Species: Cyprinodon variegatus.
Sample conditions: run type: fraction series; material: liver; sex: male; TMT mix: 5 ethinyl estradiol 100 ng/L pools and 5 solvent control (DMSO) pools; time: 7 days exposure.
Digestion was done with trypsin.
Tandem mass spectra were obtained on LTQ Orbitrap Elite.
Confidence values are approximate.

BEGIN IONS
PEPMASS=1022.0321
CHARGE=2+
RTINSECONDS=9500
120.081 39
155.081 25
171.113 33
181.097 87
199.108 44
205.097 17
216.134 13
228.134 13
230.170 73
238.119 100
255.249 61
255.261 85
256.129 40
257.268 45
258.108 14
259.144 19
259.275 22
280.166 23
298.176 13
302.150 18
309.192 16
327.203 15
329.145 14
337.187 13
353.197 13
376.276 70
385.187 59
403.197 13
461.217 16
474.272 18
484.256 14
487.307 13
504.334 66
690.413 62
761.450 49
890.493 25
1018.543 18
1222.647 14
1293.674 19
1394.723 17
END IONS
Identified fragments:
120.081	Imm-F
205.097	b2
230.170	cleaved tag
238.119	int. GPT-H2O
256.129	int. GPT
280.166	int. PTV-H2O
298.176	int. PTV
302.150	b3
329.145	int. QEA
376.276	y1
385.187	b4-H2O
403.197	b4
484.256	b5-H2O
487.307	y2-NH3
504.334	y2
690.413	y3
761.450	y4
890.493	y5
1018.543	y6
1222.647	y8
1293.674	y9
1394.723	y10
Peptide: FGPTVFTAGFQEAWQK[TMT6plex]
Est. probability: 0.99
Mods: a TMT 6/10/11-plex tag on K16
Molecular formula: C95[13C]4H140N21[15N]O25
Calculated mass: 2042.0465 Da
Matched intensity: 58%
Bond coverage: 12 of 15
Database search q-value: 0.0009
Protein match: Hemoglobin subunit epsilon 1 (A0A3Q2D152)
Protein's organism: Cyprinodon variegatus
Precursor neutral mass: 2042.050 Da
Order taken from the database: F1-G2, V5-F6, G9-F10